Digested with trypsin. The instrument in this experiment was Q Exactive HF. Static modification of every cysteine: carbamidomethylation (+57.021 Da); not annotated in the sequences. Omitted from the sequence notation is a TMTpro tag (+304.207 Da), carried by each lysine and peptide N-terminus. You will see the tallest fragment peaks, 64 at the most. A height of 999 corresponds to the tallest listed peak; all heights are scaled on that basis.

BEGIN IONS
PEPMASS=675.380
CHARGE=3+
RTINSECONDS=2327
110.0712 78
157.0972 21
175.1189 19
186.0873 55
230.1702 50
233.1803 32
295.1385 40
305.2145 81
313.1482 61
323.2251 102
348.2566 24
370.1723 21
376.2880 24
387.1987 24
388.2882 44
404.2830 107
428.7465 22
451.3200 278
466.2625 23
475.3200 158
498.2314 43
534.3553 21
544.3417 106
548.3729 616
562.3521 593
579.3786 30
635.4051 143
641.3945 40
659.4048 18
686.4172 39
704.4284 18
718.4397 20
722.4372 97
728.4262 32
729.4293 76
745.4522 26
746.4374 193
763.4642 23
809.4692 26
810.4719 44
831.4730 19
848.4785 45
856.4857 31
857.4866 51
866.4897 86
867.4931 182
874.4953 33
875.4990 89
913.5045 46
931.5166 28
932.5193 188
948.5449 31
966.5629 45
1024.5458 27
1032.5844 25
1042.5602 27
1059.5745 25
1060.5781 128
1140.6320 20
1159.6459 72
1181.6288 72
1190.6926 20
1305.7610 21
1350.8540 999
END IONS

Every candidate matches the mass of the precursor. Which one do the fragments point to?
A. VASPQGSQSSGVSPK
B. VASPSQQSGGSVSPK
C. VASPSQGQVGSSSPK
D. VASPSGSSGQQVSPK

C. Matches (b and y ions) = 9 for A, 9 for B, 14 for C and 8 for D.

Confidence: 99%
Assignments:
157.0972	internal VG
186.0873	internal QG
295.1385	internal PSQ-18
305.2145	intact tag
313.1482	internal PSQ
370.1723	internal PSQG
376.2880	a1
404.2830	b1
451.3200	y1
475.3200	b2
498.2314	internal PSQGQ
534.3553	a3
544.3417	b3-18
548.3729	y2
562.3521	b3
635.4051	y3
641.3945	b4-18
659.4048	b4
704.4284	y4-18
718.4397	a5
722.4372	y4
728.4262	b5-18
746.4374	b5
809.4692	y5
848.4785	y6-18
856.4857	b6-18
866.4897	y6
874.4953	b6
913.5045	b7-18
931.5166	b7
1059.5745	b8
1140.6320	b9-18